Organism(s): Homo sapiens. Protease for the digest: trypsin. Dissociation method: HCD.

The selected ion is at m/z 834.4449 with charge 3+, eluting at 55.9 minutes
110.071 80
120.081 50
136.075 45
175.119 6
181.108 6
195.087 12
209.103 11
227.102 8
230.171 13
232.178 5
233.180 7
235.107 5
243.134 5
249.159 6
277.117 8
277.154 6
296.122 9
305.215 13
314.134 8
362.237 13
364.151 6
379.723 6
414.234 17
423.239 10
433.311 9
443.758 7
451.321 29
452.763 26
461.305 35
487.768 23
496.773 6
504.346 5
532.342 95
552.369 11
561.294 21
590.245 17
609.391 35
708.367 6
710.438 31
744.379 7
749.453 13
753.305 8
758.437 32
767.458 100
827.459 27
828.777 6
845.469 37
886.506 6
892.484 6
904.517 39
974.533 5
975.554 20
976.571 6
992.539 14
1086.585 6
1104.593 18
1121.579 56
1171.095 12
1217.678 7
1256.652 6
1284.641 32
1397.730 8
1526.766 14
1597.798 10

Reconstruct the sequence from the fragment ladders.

Precursor m/z 834.4449, charge 3+, neutral mass 2500.313 Da.

In the y series, reading runs from the C-terminus and begins at water plus a proton (19.018):
y1 451.321: +432.303 = K(+304.21)
y2 552.369: +101.048 = T
y3 609.391: +57.022 = G
y4 710.438: +101.047 = T
y5 767.458: +57.020 = G
y6 904.517: +137.059 = H
y7 975.554: +71.037 = A
y8 1104.593: +129.039 = E
y9 1217.678: +113.085 = L/I
Going from the last y ion to the whole peptide (MH+): 1283.64 = residues not identified by this step

b ladder, read from the N-terminal end, beginning with a proton (1.007):
b1 362.237: +361.230 = G with the terminal +304.21
b2 461.305: +99.068 = V
b3 532.342: +71.037 = A
b5 758.437: +226.095 = a gap consistent with E + P
b6 845.469: +87.032 = S
b7 992.539: +147.070 = F
b8 1121.579: +129.040 = E
b9 1284.641: +163.062 = Y
b10 1397.730: +113.089 = L/I
b11 1526.766: +129.036 = E
b12 1597.798: +71.032 = A

What the steps support is (tmtpro)-GVA[gap 226.095]SFEYLEAHGTGTK(tmtpro); they leave the rest open. Any L could be I.

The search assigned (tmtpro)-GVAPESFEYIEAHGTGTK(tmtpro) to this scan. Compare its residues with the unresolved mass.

- PE: calculated 226.095, observed 226.095
Whole peptide: calculated 2500.309 Da, measured 2500.313.

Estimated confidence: 99%
Fragment ions: 110.071 = imm H, 120.081 = imm F, 136.075 = imm Y, 181.108 = internal AH-CO, 195.087 = internal HG, 209.103 = internal AH, 227.102 = internal PE, 235.107 = internal SF, 243.134 = internal IE, 249.159 = internal YI-CO, 277.117 = internal FE, 277.154 = internal YI, 296.122 = internal PES-H2O, 305.215 = cleaved tag, 314.134 = internal PES, 362.237 = b1, 364.151 = internal ESF, 433.311 = a2, 443.758 = y6-H2O 2+, 451.321 = y1, 452.763 = y6 2+, 461.305 = b2, 504.346 = a3, 532.342 = b3, 552.369 = y2, 590.245 = internal PESFE, 609.391 = y3, 710.438 = y4, 749.453 = y5-H2O, 753.305 = internal PESFEY, 758.437 = b5, 767.458 = y5, 827.459 = b6-H2O, 828.777 = precursor-NH3 3+, 845.469 = b6, 886.506 = y6-H2O, 904.517 = y6, 974.533 = b7-H2O, 975.554 = y7, 992.539 = b7, 1086.585 = y8-H2O, 1104.593 = y8, 1121.579 = b8, 1217.678 = y9, 1256.652 = a9, 1284.641 = b9, 1397.730 = b10, 1526.766 = b11, 1597.798 = b12